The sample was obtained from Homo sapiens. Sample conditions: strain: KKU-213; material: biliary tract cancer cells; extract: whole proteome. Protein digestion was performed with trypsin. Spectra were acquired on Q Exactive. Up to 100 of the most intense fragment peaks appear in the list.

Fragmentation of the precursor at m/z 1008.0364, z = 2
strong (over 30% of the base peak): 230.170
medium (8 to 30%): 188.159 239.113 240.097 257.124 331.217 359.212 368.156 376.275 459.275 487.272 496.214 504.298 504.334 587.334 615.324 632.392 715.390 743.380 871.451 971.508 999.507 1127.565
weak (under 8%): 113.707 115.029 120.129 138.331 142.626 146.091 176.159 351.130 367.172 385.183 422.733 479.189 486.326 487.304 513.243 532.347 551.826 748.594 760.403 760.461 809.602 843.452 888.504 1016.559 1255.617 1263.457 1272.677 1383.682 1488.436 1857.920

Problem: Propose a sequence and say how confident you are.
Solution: (tmt)-EQQQQQQQQQQK(tmt), confident, 99%

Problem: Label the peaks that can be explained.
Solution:
230.17: cleaved tag
257.12: internal-QQ
331.22: a1
359.21: b1
376.28: y1
385.18: internal-QQQ
459.28: a2
486.33: y2-H2O
487.27: b2
487.30: y2-NH3
504.33: y2
513.24: internal-QQQQ
587.33: a3
615.32: b3
632.39: y3
715.39: a4
743.38: b4
760.46: y4
843.45: a5
871.45: b5
888.50: y5
971.51: a6
999.51: b6
1016.56: y6
1127.57: b7
1255.62: b8
1272.68: y8
1383.68: b9

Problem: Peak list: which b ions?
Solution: b1, b2, b3, b4, b5, b6, b7, b8 and b9.

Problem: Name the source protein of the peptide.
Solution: ATP-binding cassette sub-family F member 1 (ABCF1, Q8NE71), residues 63 to 74; the same sequence is also encoded elsewhere (other genes: 1).

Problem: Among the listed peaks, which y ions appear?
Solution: y1, y2, y3, y4, y5, y6 and y8.

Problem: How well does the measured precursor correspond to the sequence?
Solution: Using the theoretical m/z of 1008.0372, one obtains an error of -0.8 ppm.